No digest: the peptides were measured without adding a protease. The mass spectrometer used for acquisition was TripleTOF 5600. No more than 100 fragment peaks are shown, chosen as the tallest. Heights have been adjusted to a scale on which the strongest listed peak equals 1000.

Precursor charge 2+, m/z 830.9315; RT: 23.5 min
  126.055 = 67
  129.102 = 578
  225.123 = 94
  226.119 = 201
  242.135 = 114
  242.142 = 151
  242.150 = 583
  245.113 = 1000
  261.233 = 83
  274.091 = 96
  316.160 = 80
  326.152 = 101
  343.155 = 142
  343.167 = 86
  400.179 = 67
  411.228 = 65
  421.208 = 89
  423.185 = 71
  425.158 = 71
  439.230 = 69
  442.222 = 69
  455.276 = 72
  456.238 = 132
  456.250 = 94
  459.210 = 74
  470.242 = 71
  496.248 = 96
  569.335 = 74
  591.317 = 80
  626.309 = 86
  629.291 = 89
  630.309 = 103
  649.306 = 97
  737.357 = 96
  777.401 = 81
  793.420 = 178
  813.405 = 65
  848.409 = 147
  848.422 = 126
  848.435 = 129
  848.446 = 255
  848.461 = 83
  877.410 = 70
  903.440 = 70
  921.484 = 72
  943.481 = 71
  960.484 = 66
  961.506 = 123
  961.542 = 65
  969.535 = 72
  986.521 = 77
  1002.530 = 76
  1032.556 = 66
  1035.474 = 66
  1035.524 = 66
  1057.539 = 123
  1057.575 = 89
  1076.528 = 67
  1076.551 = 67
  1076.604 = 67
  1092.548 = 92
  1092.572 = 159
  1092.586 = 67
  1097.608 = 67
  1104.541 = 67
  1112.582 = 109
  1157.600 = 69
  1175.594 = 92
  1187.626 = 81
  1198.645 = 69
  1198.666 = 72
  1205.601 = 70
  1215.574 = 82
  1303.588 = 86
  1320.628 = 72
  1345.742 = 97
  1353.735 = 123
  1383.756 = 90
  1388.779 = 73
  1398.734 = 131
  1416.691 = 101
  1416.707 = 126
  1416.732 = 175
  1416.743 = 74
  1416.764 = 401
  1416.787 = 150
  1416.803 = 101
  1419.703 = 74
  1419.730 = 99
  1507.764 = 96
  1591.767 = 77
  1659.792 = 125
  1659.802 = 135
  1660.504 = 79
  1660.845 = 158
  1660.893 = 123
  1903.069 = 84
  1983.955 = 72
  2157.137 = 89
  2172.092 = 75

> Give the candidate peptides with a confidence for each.
IQVDIGGGQTKTFAPE (prob. 0.99)

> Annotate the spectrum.
b2-17 225.123, b2 242.150, y2 245.113, b4-17 439.230, b4 456.250, b5 569.335, b12-17(2+) 591.317, y7 793.420, y8-18 903.440, y8 921.484, y9-18 960.484, y10 1035.524, y11 1092.548, b11 1097.608, y12-18 1187.626, b12 1198.645, y12 1205.601, y13 1320.628, b13 1345.742, b14-18 1398.734, b14 1416.743, y14 1419.703

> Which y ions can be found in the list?
y2, y7, y8, y10, y11, y12, y13 and y14.